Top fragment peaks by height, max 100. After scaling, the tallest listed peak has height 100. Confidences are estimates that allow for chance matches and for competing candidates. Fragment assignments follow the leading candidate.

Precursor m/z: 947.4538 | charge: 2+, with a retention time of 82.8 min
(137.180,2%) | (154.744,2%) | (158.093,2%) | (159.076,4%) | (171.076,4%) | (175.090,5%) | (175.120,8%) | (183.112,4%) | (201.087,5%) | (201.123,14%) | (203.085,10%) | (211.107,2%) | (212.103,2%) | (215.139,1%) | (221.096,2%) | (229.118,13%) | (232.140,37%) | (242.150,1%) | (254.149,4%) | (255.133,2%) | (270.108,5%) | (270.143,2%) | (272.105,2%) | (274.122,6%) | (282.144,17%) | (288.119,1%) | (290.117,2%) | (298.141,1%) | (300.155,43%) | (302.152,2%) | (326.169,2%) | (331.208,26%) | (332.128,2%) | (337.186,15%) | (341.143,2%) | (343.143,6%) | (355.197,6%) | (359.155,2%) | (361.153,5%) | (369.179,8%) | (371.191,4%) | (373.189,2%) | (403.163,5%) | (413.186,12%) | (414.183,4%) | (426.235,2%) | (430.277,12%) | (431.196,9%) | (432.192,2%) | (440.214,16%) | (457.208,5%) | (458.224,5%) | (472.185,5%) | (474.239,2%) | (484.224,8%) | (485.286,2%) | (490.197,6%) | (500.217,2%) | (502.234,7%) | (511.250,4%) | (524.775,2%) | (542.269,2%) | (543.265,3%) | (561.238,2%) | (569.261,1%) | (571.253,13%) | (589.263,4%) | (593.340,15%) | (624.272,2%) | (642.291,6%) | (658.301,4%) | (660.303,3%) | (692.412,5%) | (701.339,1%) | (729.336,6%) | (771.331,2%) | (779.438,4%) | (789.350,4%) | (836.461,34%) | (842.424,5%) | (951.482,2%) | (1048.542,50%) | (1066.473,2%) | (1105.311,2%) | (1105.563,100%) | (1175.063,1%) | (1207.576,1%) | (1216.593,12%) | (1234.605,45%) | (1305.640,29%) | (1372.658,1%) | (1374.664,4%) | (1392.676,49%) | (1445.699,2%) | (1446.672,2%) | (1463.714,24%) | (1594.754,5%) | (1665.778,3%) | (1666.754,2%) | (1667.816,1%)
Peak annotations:
| m/z | ion |
|---|---|
| 158.09 | y(1)-NH3 |
| 159.08 | internal-AS |
| 175.09 | internal-AM-CO |
| 175.12 | y(1) |
| 201.09 | internal-AE |
| 201.12 | a(2) |
| 203.09 | internal-AM |
| 211.11 | b(2)-H2O |
| 229.12 | b(2) |
| 232.14 | y(2) |
| 270.11 | internal-GPD |
| 272.11 | internal-MAS-H2O |
| 274.12 | internal-AMA |
| 282.14 | b(3)-H2O |
| 288.12 | internal-SAE |
| 290.12 | internal-MAS |
| 300.16 | b(3) |
| 302.15 | internal-VAM |
| 331.21 | y(3) |
| 359.16 | internal-ASAE |
| 361.15 | internal-AMAS |
| 373.19 | internal-VAMA |
| 413.19 | b(4)-H2O |
| 430.28 | y(4) |
| 431.20 | b(4) |
| 474.24 | a(5) |
| 484.22 | b(5)-H2O |
| 502.23 | b(5) |
| 524.78 | y(10)^2+ |
| 571.25 | b(6)-H2O |
| 589.26 | b(6) |
| 593.34 | y(5) |
| 642.29 | b(7)-H2O |
| 660.30 | b(7) |
| 692.41 | y(6) |
| 771.33 | b(8)-H2O |
| 779.44 | y(7) |
| 789.35 | b(8) |
| 836.46 | y(8) |
| 951.48 | y(9) |
| 1048.54 | y(10) |
| 1105.56 | y(11) |
| 1216.59 | y(12)-H2O |
| 1234.61 | y(12) |
| 1305.64 | y(13) |
| 1374.66 | y(14)-H2O |
| 1392.68 | y(14) |
| 1445.70 | y(15)-H2O |
| 1463.71 | y(15) |
| 1594.75 | y(16) |
| 1665.78 | y(17) |
Proposed sequence: EVAMASAEGPDGSVYVVGR (99%)
Precursor error: -0.4 ppm; Bonds covered: 17 of 18; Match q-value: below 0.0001; Source protein: SCP domain-containing protein (NEMVEDRAFT_v1g214210, A7SLP0); Protein's organism: Nematostella vectensis; Measured neutral mass: 1892.893 Da; Stretches of unproven order: E1-V2

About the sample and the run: The biological material was derived from Nematostella vectensis. Digested with trypsin. Measured on Q Exactive (HCD).